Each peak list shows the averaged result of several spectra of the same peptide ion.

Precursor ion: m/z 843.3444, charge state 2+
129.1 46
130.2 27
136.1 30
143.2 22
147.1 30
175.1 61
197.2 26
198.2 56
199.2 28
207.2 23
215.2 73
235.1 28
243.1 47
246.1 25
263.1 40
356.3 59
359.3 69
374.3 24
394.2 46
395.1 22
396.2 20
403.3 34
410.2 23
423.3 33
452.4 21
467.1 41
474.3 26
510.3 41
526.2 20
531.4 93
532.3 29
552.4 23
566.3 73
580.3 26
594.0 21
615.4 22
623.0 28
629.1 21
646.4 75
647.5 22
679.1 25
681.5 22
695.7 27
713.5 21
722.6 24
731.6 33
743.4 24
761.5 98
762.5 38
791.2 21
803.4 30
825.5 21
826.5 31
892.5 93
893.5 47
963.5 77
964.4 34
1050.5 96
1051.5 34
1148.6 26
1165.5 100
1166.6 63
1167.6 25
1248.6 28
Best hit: EIMM[+15.9949]DSAMDDGDLAR (0.98)
Modified residues: oxidation on M4
Molecular formula: C65H108N18O28S3
Cleavages seen: 13 of 14
Peak identities: 175.1 y(1), 246.1 y(2), 359.3 y(3), 474.3 y(4), 531.4 y(5), 646.4 y(6), 761.5 y(7), 892.5 y(8), 963.5 y(9), 1050.5 y(10), 1165.5 y(11), 722.6 y(13)^2, 243.1 b(2), 374.3 b(3), 743.4 y(7)-H2O, 1148.6 y(11)-NH3, 713.5 y(13)-H2O^2, 356.3 b(3)-H2O, 215.2 a(2), 532.3 y(5) M+1, 647.5 y(6) M+1, 762.5 y(7) M+1, 893.5 y(8) M+1, 964.4 y(9) M+1, 1051.5 y(10) M+1, 1166.6 y(11) M+1

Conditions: Species: Zea mays. Precursors were fragmented using HCD. MS2 resolution: low (0.5 m/z tolerance).